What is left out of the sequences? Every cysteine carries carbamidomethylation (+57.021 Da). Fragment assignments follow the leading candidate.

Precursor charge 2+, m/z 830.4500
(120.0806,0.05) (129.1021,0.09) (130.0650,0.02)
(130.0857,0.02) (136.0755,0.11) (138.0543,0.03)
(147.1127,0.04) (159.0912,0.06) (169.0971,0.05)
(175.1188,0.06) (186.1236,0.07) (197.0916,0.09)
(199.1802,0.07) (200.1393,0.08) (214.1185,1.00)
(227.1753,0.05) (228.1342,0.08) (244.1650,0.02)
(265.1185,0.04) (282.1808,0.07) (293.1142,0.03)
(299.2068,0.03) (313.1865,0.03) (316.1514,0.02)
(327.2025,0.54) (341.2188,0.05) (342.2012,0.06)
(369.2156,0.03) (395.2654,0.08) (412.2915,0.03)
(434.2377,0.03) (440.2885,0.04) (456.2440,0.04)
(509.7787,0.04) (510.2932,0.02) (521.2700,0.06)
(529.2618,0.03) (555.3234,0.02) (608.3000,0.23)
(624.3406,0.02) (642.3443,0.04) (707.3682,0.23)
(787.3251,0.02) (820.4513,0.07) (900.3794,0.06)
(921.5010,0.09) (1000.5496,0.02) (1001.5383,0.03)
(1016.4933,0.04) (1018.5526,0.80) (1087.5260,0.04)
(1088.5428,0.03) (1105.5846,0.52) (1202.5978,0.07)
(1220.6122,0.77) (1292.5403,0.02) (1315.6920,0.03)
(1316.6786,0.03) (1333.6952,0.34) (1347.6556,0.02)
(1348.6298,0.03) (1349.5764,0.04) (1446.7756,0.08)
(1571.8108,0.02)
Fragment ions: {"y1": 175.1188, "y4": 434.2377, "y5": 521.2700, "y6": 608.3000, "y7": 707.3682, "y8": 820.4513, "y9": 921.5010, "y10": 1018.5526, "y10²⁺": 509.7787, "y11": 1105.5846, "y12": 1220.6122, "y13": 1333.6952, "y14": 1446.7756, "b2": 214.1185, "b3": 327.2025, "b4": 440.2885, "b6": 642.3443, "y10-H2O": 1000.5496, "y12-H2O": 1202.5978, "y13-H2O": 1315.6920, "y13-NH3": 1316.6786, "b2-NH3": 197.0916, "b6-H2O": 624.3406, "a2": 186.1236, "a3": 299.2068, "a4": 412.2915, "int LL-CO": 199.1802, "int NL-CO": 200.1393, "int LL": 227.1753, "int NL": 228.1342, "int LDS": 316.1514, "int NLL": 341.2188, "int LLD": 342.2012, "int NLLD": 456.2440}
Assignment: VNLLDSPTIVSSGTTR
Match confidence: 0.99
PTMs: none; Molecular formula: C70H122N20O26; Error: +0.9 ppm; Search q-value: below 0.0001; Measured neutral mass: 1658.885 Da

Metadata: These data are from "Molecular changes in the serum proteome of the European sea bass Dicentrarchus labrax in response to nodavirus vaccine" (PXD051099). Organism: Dicentrarchus labrax. Sample details: material: blood serum. Proteolysis was carried out with trypsin. The peptides were measured on Orbitrap Exploris 480.